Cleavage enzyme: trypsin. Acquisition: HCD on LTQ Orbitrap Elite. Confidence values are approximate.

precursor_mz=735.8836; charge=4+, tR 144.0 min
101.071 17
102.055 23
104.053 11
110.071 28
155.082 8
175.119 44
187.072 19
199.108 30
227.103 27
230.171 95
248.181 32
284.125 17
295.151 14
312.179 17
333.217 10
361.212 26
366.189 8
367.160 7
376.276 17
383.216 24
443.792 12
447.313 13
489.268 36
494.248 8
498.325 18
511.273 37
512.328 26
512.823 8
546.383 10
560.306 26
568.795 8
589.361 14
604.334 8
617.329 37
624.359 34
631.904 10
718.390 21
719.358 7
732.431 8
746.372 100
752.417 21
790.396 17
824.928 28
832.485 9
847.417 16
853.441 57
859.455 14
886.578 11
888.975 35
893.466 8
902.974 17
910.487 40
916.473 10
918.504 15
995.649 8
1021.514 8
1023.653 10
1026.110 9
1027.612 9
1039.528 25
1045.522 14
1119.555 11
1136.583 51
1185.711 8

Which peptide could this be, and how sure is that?
[TMT6plex]-MQAGEIGEMK[TMT6plex]DGVPEGTQLQAHR
Probability correct: 99%
Alternative assignments: nothing close

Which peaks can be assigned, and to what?
175.119 y1 | 312.179 y2 | 383.216 y3 | 511.273 y4 | 624.359 y5 | 752.417 y6 | 910.487 y8 | 1039.528 y9 | 1136.583 y10 | 568.795 y10++ | 361.212 b1 | 489.268 b2 | 560.306 b3 | 617.329 b4 | 746.372 b5 | 859.455 b6 | 916.473 b7 | 1045.522 b8 | 824.928 b11++ | 853.441 b12++ | 902.974 b13++ | 295.151 y2-NH3 | 366.189 y3-NH3 | 494.248 y4-NH3 | 893.466 y8-NH3 | 1021.514 y9-H2O | 1119.555 y10-NH3 | 333.217 a1 | 187.072 int GE | 199.108 int PE-CO | 227.103 int PE | 284.125 int PEG | 604.334 int MK[TMT6plex]D | 101.071 imm(Q) | 102.055 imm(E) | 104.053 imm(M) | 110.071 imm(H) | 230.171 tag ion